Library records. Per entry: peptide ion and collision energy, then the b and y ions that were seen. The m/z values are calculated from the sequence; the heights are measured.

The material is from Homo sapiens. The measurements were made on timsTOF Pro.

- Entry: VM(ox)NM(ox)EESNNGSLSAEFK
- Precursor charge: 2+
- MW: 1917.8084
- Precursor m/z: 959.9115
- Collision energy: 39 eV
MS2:
294.181 / 100 "y2"
494.261 / 40 "y4"
508.189 / 69 "b4"
581.293 / 44 "y5"
838.430 / 61 "y8"
1081.392 / 27 "b9"
$$$$

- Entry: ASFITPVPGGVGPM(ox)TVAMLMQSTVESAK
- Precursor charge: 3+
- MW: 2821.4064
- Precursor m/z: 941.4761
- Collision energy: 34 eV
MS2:
419.229 / 69 "b4"
520.277 / 73 "b5"
617.329 / 52 "b6"
634.341 / 88 "y6"
716.398 / 100 "b7"
721.373 / 87 "y7"
849.431 / 54 "y8"
1152.076 / 58 "y23++"
$$$$

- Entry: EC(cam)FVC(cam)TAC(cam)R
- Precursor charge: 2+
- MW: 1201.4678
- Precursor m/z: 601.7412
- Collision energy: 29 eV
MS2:
290.081 / 76 "b2"
335.150 / 55 "y2"
406.187 / 39 "y3"
437.149 / 55 "b3"
507.234 / 36 "y4"
536.217 / 72 "b4"
667.265 / 100 "y5"
696.248 / 59 "b5"
766.333 / 99 "y6"
913.402 / 71 "y7"
$$$$

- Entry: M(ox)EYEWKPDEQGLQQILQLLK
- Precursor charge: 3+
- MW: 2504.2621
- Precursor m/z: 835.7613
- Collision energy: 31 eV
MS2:
260.197 / 37 "y2"
440.149 / 67 "b3"
501.340 / 72 "y4"
548.858 / 59 "y9++"
569.191 / 6 "b4"
705.288 / 100 "b11++"
811.959 / 84 "y14++"
825.859 / 52 "b13++"
855.566 / 66 "y7"
1115.099 / 29 "y18++"
$$$$

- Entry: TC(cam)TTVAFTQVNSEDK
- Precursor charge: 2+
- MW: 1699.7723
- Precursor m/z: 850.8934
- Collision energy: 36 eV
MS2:
262.086 / 98 "b2"
262.140 / 18 "y2"
363.133 / 43 "b3"
391.182 / 22 "y3"
464.181 / 54 "b4"
478.214 / 42 "y4"
563.249 / 64 "b5"
592.257 / 35 "y5"
634.286 / 35 "b6"
691.326 / 38 "y6"
781.355 / 18 "b7"
819.384 / 53 "y7"
882.403 / 16 "b8"
920.432 / 100 "y8"
1010.461 / 11 "b9"
1067.500 / 59 "y9"
1109.530 / 21 "b10"
1138.537 / 91 "y10"
1223.573 / 2 "b11"
1237.606 / 17 "y11"
1338.654 / 5 "y12"
1439.647 / 12 "b13"
1439.701 / 12 "y13"
$$$$